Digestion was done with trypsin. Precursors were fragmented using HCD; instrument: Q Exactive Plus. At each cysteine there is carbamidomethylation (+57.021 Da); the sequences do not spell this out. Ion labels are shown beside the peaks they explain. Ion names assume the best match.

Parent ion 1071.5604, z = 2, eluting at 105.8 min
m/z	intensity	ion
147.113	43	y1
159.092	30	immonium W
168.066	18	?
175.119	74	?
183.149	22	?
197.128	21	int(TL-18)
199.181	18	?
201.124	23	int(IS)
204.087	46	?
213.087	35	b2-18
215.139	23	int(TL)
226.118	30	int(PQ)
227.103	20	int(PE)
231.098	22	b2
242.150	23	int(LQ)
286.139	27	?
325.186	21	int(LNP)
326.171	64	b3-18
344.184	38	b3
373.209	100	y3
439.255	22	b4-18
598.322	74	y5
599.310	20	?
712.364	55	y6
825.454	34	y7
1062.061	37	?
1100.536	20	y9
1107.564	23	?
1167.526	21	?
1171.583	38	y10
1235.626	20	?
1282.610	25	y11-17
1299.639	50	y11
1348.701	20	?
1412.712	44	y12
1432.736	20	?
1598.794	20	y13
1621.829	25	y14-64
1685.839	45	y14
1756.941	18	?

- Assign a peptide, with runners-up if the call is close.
    ETLISWLQAQM[Oxidation]LNPQPEK, probability 90%

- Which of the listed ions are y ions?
  y1, y3, y5, y6, y7, y9, y10, y11, y12, y13 and y14.

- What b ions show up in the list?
  b2 and b3.

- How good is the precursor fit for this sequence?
  Compared with the calculated m/z (1071.5486), the error amounts to +11.0 ppm.

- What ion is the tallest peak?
  m/z 373.209 corresponds to y3, i.e. the last 3 residues (PEK), charge 1+.